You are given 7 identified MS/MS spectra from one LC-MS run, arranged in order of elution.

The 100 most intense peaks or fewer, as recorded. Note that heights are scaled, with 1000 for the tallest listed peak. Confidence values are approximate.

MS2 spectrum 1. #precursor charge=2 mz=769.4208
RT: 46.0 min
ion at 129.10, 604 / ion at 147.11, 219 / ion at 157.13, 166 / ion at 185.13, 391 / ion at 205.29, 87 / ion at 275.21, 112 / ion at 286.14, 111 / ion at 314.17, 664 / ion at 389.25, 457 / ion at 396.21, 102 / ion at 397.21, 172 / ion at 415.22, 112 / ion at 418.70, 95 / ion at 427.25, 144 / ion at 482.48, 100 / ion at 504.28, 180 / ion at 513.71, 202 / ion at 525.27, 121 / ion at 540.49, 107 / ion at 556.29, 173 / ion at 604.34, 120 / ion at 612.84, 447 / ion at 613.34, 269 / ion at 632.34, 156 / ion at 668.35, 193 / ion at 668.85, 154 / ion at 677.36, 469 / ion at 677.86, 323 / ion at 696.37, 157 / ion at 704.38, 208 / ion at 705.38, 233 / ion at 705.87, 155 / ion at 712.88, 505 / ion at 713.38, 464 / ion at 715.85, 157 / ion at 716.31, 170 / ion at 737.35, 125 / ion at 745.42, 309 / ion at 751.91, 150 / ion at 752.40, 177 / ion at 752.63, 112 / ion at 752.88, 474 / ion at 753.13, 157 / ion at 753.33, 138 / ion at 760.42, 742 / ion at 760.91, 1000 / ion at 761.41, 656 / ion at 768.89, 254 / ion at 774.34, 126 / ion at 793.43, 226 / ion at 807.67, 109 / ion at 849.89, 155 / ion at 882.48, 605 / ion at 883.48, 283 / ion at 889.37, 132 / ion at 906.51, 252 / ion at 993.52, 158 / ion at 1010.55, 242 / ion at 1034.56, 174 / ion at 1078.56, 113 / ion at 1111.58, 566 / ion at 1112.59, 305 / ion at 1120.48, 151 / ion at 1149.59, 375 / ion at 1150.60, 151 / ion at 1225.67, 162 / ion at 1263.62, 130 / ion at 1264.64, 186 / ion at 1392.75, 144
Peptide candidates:
1) IAELTQHLQDNKK 99%
Mods: none | Theoretical neutral mass: 1536.8260 Da | Explained intensity: 70% | Cleavages seen: 12 of 12 | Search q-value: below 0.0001 | Protein: Small ribosomal subunit protein uS15 (rpsO, C0CZS0)
Peak identities: 129.10 (y1-H2O) | 147.11 (y1) | 157.13 (a2) | 185.13 (b2) | 275.21 (y2) | 314.17 (b3) | 389.25 (y3) | 397.21 (b7^2) | 415.22 (internal AELT) | 427.25 (b4) | 504.28 (y4) | 556.29 (y9^2) | 612.84 (y10^2) | 613.34 (y10^2 iso1) | 632.34 (y5) | 668.35 (y11-H2O^2) | 668.85 (y11-H2O^2 iso1) | 677.36 (y11^2) | 677.86 (y11^2 iso1) | 696.37 (b12^2) | 704.38 (y12-NH3^2) | 712.88 (y12^2) | 713.38 (y12^2 iso1) | 745.42 (y6) | 760.42 (parent-H2O^2) | 760.91 (parent-NH3^2) | 793.43 (b7) | 882.48 (y7) | 883.48 (y7 iso1) | 906.51 (b8) | 993.52 (y8-NH3) | 1010.55 (y8) | 1034.56 (b9) | 1111.58 (y9) | 1112.59 (y9 iso1) | 1149.59 (b10) | 1150.60 (b10 iso1) | 1263.62 (b11)

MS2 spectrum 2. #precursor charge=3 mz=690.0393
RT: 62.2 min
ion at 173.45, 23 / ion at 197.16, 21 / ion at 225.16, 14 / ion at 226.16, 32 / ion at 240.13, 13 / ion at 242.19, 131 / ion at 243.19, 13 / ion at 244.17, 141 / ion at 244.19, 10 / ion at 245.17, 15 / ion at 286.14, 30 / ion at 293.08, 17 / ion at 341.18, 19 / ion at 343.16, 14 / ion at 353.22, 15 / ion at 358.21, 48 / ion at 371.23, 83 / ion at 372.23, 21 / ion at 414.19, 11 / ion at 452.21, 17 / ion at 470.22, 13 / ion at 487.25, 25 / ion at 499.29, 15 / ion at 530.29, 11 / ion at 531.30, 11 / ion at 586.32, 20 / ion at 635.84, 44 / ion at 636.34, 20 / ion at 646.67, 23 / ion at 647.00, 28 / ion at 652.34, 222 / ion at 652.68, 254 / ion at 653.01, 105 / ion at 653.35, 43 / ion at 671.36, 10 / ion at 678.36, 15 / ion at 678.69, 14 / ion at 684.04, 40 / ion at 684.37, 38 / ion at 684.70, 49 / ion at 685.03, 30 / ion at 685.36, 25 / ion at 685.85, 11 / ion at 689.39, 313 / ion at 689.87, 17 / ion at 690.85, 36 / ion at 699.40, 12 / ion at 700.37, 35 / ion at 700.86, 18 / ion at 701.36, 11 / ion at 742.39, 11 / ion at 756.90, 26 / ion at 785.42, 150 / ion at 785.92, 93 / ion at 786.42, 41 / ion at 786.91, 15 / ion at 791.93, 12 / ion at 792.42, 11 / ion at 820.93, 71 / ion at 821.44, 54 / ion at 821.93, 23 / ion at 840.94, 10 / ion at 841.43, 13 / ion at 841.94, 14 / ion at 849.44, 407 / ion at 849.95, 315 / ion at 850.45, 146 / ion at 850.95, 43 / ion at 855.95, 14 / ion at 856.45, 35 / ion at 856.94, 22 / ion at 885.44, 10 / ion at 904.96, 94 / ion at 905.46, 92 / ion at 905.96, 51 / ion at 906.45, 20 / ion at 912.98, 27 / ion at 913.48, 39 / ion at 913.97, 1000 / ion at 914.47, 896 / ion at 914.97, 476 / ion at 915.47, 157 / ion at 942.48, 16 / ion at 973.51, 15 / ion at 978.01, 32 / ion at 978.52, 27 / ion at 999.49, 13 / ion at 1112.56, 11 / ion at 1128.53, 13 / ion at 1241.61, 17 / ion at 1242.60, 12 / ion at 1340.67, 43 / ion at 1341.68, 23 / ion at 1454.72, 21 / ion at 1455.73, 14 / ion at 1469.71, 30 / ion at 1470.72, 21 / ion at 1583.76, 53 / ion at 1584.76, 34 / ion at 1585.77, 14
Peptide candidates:
1) LKEGAGLEATRNEIVENPK 99%
Mods: none | Theoretical neutral mass: 2067.0960 Da | Explained intensity: 84% | Cleavages seen: 14 of 18 | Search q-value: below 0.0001 | Protein: NLPA lipoprotein (CLOSTASPAR_03653, C0D313)
Peak identities: 225.16 (b2-NH3) | 226.16 (y2-H2O) | 242.19 (b2) | 243.19 (b2 iso1) | 244.17 (y2) | 245.17 (y2 iso1) | 341.18 (y3-NH3) | 343.16 (internal VEN) | 353.22 (b3-H2O) | 358.21 (y3) | 371.23 (b3) | 372.23 (b3 iso1) | 470.22 (y4-NH3) | 487.25 (y4) | 499.29 (b5) | 586.32 (y5) | 635.84 (y11^2) | 636.34 (y11^2 iso1) | 652.34 (y18^3) | 652.68 (y18^3 iso1) | 653.01 (y18^3 iso2) | 653.35 (y18^3 iso3) | 684.04 (parent-H2O^3) | 684.37 (parent-H2O^3 iso1) | 684.70 (parent-H2O^3 iso2) | 685.03 (parent-H2O^3 iso3) | 685.36 (b13^2) | 685.85 (b13^2 iso1) | 699.40 (y6) | 700.37 (y12^2) | 756.90 (y13^2) | 785.42 (y14^2) | 785.92 (y14^2 iso1) | 786.42 (y14^2 iso2) | 786.91 (y14^2 iso3) | 820.93 (y15^2) | 821.44 (y15^2 iso1) | 821.93 (y15^2 iso2) | 840.94 (y16-NH3^2) | 849.44 (y16^2) | 849.95 (y16^2 iso1) | 850.45 (y16^2 iso2) | 850.95 (y16^2 iso3) | 855.95 (b16^2) | 904.96 (y17-H2O^2) | 905.46 (y17-H2O^2 iso1) | 905.96 (y17-H2O^2 iso2) | 912.98 (b17^2) | 913.48 (b17^2 iso1) | 913.97 (y17^2) | 914.47 (y17^2 iso1) | 914.97 (y17^2 iso2) | 915.47 (y17^2 iso3) | 942.48 (y8) | 978.01 (y18^2) | 978.52 (y18^2 iso1)

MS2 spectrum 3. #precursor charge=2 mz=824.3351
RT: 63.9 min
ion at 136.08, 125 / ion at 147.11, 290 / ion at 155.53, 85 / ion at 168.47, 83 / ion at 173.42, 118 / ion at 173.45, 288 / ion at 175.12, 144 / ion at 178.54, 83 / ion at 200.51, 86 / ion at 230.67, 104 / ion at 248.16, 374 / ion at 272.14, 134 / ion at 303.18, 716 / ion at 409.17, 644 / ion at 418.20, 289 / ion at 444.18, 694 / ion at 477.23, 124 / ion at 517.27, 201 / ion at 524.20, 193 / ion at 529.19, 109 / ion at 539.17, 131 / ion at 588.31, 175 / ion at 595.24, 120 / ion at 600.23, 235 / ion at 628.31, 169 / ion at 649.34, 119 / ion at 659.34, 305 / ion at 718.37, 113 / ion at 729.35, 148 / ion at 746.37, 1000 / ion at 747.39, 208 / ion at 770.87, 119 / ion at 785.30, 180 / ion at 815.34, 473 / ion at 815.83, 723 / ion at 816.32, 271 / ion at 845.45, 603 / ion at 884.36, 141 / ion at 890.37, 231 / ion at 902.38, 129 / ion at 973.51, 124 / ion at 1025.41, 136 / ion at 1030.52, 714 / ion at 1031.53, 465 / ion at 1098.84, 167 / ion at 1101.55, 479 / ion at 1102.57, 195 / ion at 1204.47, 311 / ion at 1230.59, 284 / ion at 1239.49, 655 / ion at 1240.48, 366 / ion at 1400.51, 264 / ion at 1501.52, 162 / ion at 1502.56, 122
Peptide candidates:
1) RDGDIATC[+58.0055]YADC[+58.0055]TK 90%
Protein: UDP-glucose 4-epimerase (galE, C0D9F1)
Peak identities: 136.08 (Y immonium) | 147.11 (y1) | 248.16 (y2) | 272.14 (b2) | 409.17 (y3) | 444.18 (b4) | 524.20 (y4) | 595.24 (y5) | 628.31 (b6) | 729.35 (b7) | 815.34 (parent-H2O^2) | 815.83 (parent-NH3^2) | 890.37 (b8) | 1204.47 (y10) | 1239.49 (b11) | 1240.48 (b11 iso1) | 1400.51 (b12)

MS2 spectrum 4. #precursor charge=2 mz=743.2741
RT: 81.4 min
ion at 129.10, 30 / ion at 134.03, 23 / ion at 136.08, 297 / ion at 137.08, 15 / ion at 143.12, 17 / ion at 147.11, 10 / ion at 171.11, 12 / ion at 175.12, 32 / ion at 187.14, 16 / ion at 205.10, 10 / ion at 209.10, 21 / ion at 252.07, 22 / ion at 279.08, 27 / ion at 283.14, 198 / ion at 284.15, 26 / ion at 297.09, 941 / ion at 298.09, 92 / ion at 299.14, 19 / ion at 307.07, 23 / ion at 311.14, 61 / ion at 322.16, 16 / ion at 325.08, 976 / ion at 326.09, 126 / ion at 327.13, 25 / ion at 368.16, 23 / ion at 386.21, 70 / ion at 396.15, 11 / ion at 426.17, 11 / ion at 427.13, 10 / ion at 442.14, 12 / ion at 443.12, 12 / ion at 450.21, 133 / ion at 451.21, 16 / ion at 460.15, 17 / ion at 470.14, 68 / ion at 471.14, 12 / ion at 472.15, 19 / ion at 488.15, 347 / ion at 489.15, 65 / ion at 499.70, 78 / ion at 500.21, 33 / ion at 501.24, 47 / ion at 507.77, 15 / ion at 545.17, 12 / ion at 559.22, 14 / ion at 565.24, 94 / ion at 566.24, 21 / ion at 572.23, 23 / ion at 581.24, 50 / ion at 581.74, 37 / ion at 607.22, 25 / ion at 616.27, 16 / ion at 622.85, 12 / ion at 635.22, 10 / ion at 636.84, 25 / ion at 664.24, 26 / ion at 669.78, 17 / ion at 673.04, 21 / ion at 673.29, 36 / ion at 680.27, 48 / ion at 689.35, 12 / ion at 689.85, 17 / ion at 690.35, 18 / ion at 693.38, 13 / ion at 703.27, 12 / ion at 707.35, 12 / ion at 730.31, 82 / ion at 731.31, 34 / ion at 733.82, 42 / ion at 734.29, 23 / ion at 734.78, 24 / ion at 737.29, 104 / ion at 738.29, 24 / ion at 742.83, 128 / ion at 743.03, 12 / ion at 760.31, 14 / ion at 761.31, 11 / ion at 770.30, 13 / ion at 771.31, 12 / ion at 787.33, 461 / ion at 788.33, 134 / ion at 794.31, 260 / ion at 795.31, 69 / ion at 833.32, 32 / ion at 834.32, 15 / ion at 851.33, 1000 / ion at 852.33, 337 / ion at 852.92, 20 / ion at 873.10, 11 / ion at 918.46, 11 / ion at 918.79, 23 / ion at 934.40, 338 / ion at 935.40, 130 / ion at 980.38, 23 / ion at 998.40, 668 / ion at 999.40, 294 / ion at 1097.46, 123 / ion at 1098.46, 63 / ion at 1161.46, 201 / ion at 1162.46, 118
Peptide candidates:
1) C[+58.0055]YYFGGGDDGAM[+15.9949]R 90%
Protein: Glucan-binding YG repeat protein (ABID13_002364, A0ABV2FXG7)
Peak identities: 134.03 (a1) | 136.08 (Y immonium) | 137.08 (Y immonium iso1) | 175.12 (y1) | 205.10 (internal FG) | 283.14 (internal YF-CO) | 284.15 (internal YF-CO iso1) | 297.09 (a2) | 298.09 (a2 iso1) | 299.14 (internal YY-CO) | 307.07 (b2-H2O) | 311.14 (internal YF) | 322.16 (y2) | 325.08 (b2) | 326.09 (b2 iso1) | 327.13 (internal YY) | 368.16 (internal YFG) | 386.21 (y4-CH4SO) | 426.17 (y9^2) | 450.21 (y4) | 451.21 (y4 iso1) | 460.15 (a3) | 470.14 (b3-H2O) | 471.14 (b3-H2O iso1) | 488.15 (b3) | 489.15 (b3 iso1) | 499.70 (y10^2) | 500.21 (y10^2 iso1) | 501.24 (y5-CH4SO) | 565.24 (y5) | 566.24 (y5 iso1) | 572.23 (y11-H2O^2) | 581.24 (y11^2) | 581.74 (y11^2 iso1) | 607.22 (a4) | 616.27 (y6-CH4SO) | 635.22 (b4) | 673.29 (y7-CH4SO) | 680.27 (y6) | 730.31 (y8-CH4SO) | 731.31 (y8-CH4SO iso1) | 737.29 (y7) | 738.29 (y7 iso1) | 787.33 (y9-CH4SO) | 788.33 (y9-CH4SO iso1) | 794.31 (y8) | 795.31 (y8 iso1) | 833.32 (y9-H2O) | 834.32 (y9-H2O iso1) | 851.33 (y9) | 852.33 (y9 iso1) | 934.40 (y10-CH4SO) | 935.40 (y10-CH4SO iso1) | 980.38 (y10-H2O) | 998.40 (y10) | 999.40 (y10 iso1) | 1097.46 (y11-CH4SO) | 1098.46 (y11-CH4SO iso1) | 1161.46 (y11) | 1162.46 (y11 iso1)

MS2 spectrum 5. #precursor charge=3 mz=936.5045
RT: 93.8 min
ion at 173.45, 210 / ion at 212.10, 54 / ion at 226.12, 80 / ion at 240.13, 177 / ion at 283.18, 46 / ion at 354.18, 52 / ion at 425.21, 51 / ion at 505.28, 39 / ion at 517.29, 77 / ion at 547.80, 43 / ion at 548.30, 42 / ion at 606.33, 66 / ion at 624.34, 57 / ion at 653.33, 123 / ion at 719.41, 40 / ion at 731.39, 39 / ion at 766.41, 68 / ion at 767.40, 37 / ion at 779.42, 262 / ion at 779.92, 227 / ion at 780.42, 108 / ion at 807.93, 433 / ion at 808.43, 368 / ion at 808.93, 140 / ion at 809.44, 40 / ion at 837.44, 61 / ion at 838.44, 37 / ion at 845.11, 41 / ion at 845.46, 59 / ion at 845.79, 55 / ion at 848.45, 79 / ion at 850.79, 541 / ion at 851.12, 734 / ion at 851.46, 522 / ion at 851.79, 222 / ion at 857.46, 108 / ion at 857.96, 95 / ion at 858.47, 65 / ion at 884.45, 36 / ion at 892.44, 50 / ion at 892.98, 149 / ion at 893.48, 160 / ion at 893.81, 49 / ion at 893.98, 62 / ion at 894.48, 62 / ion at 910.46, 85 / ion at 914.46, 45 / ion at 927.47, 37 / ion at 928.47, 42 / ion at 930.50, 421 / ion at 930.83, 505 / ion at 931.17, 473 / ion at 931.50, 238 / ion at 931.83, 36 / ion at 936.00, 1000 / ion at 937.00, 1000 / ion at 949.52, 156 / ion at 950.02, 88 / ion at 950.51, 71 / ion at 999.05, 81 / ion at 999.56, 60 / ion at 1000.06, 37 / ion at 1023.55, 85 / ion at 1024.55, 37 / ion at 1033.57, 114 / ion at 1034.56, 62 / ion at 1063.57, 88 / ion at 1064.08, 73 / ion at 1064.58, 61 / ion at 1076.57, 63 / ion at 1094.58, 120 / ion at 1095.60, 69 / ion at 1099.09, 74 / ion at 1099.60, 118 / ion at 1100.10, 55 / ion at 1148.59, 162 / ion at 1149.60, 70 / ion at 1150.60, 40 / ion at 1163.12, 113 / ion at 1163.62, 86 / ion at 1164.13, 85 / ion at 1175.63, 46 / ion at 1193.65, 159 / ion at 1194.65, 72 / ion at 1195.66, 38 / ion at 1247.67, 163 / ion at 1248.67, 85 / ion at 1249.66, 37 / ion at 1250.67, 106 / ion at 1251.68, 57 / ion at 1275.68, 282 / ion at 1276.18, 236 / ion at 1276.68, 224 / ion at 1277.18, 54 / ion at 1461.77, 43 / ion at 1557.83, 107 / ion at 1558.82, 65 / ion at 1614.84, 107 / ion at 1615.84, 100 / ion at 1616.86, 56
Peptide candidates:
1) EKPQQAEVIAVGPGGVVDGKEITMQVK 99%
Mods: none | Theoretical neutral mass: 2806.4899 Da | Explained intensity: 77% | Cleavages seen: 19 of 26 | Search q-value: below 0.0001
Peak identities: 212.10 (internal GPG) | 226.12 (internal PQ) | 240.13 (b2-H2O) | 354.18 (internal PQQ) | 425.21 (internal PQQA) | 505.28 (y4) | 517.29 (y9^2) | 547.80 (b10^2) | 548.30 (b10^2 iso1) | 606.33 (y5) | 624.34 (y11^2) | 653.33 (internal PQQAEV) | 719.41 (y6) | 731.39 (b15^2) | 779.42 (y15^2) | 779.92 (y15^2 iso1) | 780.42 (y15^2 iso2) | 807.93 (y16^2) | 808.43 (y16^2 iso1) | 808.93 (y16^2 iso2) | 809.44 (y16^2 iso3) | 848.45 (y7) | 850.79 (y25^3) | 851.12 (y25^3 iso1) | 851.46 (y25^3 iso2) | 851.79 (y25^3 iso3) | 857.46 (y17^2) | 857.96 (y17^2 iso1) | 858.47 (y17^2 iso2) | 892.44 (b8-H2O) | 892.98 (y18^2) | 893.48 (y26^3) | 893.81 (y26^3 iso1) | 910.46 (b8) | 930.50 (parent-H2O^3) | 930.83 (parent-H2O^3 iso1) | 931.17 (parent-H2O^3 iso2) | 931.50 (parent-H2O^3 iso3) | 949.52 (y19^2) | 950.02 (y19^2 iso1) | 950.51 (y19^2 iso2) | 999.05 (y20^2) | 999.56 (y20^2 iso1) | 1000.06 (y20^2 iso2) | 1023.55 (b9) | 1024.55 (b9 iso1) | 1033.57 (y9) | 1063.57 (y21^2) | 1064.08 (y21^2 iso1) | 1064.58 (y21^2 iso2) | 1076.57 (b10-H2O) | 1094.58 (b10) | 1099.09 (y22^2) | 1099.60 (y22^2 iso1) | 1100.10 (y22^2 iso2) | 1148.59 (y10) | 1149.60 (y10 iso1) | 1150.60 (y10 iso2) | 1163.12 (y23^2) | 1163.62 (y23^2 iso1) | 1164.13 (y23^2 iso2) | 1175.63 (b11-H2O) | 1193.65 (b11) | 1194.65 (b11 iso1) | 1195.66 (b11 iso2) | 1247.67 (y11) | 1248.67 (y11 iso1) | 1249.66 (y11 iso2) | 1250.67 (b12) | 1251.68 (b12 iso1) | 1275.68 (y25^2) | 1276.18 (y25^2 iso1) | 1276.68 (y25^2 iso2) | 1277.18 (y25^2 iso3) | 1461.77 (b15) | 1557.83 (y15) | 1614.84 (y16) | 1615.84 (y16 iso1)

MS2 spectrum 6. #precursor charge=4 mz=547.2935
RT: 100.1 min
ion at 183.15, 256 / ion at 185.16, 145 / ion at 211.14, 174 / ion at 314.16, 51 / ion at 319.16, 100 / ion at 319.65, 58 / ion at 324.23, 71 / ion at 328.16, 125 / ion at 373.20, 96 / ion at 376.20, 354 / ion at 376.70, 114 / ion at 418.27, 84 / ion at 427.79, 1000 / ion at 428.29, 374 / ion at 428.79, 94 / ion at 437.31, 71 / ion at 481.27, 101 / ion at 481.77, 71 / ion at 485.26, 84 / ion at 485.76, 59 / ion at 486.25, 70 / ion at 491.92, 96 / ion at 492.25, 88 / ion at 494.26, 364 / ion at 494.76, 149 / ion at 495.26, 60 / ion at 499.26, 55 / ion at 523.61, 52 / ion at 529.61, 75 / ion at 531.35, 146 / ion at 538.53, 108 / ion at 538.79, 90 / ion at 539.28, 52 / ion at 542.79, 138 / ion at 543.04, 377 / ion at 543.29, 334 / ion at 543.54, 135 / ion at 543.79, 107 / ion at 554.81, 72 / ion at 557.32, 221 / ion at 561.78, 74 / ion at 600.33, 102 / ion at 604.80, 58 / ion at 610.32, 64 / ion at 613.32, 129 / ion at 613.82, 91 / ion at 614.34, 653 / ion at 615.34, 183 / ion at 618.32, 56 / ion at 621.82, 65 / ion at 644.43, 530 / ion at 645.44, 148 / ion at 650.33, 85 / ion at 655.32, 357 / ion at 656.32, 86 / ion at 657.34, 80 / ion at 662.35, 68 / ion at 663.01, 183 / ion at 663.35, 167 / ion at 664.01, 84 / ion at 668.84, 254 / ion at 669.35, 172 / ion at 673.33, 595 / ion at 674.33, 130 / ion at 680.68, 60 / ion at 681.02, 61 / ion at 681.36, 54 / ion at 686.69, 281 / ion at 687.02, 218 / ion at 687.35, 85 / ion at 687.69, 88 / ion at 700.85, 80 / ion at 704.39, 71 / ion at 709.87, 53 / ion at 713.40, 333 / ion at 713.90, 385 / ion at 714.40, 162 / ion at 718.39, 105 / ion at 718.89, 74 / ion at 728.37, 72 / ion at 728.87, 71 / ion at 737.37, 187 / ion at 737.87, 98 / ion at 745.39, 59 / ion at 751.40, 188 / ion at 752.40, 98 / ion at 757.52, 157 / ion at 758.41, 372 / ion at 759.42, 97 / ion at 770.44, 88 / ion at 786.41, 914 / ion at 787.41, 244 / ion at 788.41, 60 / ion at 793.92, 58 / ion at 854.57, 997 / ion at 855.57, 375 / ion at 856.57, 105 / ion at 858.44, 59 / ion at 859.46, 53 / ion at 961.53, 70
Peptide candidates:
1) KASALEIHTLC[+58.0055]PLHGPVWR 90%
Peak identities: 376.20 (y6^2) | 376.70 (y6^2 iso1) | 481.27 (y8^2) | 481.77 (y8^2 iso1) | 491.92 (y12^3) | 492.25 (y12^3 iso1) | 529.61 (y13^3) | 542.79 (parent-H2O^4) | 543.04 (parent-NH3^4) | 543.29 (parent-NH3^4 iso1) | 543.54 (parent-NH3^4 iso2) | 543.79 (parent-NH3^4 iso3) | 557.32 (y4) | 561.78 (y9^2) | 600.33 (b6) | 604.80 (b11-NH3^2) | 610.32 (y15^3) | 613.32 (b11^2) | 613.82 (b11^2 iso1) | 614.34 (y5) | 615.34 (y5 iso1) | 618.32 (y10^2) | 663.01 (y17^3) | 663.35 (y17^3 iso1) | 668.84 (y11^2) | 669.35 (y11^2 iso1) | 686.69 (y18^3) | 687.02 (y18^3 iso1) | 687.35 (y18^3 iso2) | 687.69 (y18^3 iso3) | 709.87 (b13-NH3^2) | 718.39 (b13^2) | 718.89 (b13^2 iso1) | 728.37 (y12-H2O^2) | 728.87 (y12-H2O^2 iso1) | 737.37 (y12^2) | 737.87 (y12^2 iso1) | 751.40 (y6) | 752.40 (y6 iso1) | 793.92 (y13^2) | 858.44 (y14^2) | 961.53 (y8)

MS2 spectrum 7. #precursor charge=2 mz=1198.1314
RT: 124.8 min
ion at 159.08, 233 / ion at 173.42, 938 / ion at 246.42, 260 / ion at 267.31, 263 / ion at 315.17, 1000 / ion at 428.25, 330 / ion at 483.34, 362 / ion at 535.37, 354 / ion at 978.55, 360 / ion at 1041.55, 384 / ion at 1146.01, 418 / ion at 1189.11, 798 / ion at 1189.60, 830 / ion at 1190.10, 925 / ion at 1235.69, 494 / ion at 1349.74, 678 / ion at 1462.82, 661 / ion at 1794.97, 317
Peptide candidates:
1) NSLISSGC[+58.0055]ILNGTVENSILFKK 90%
Peak identities: 159.08 (internal GT) | 315.17 (b3) | 428.25 (b4) | 535.37 (y4) | 978.55 (y8) | 1189.11 (parent-H2O^2) | 1235.69 (y11) | 1349.74 (y12) | 1462.82 (y13)

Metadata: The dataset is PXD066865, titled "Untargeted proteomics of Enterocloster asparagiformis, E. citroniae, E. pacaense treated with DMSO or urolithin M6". Sample details: material: cell lysate; treatment: vehicle (DMSO); time: 4 h. The proteins had been digested by trypsin. Recorded on Orbitrap Fusion.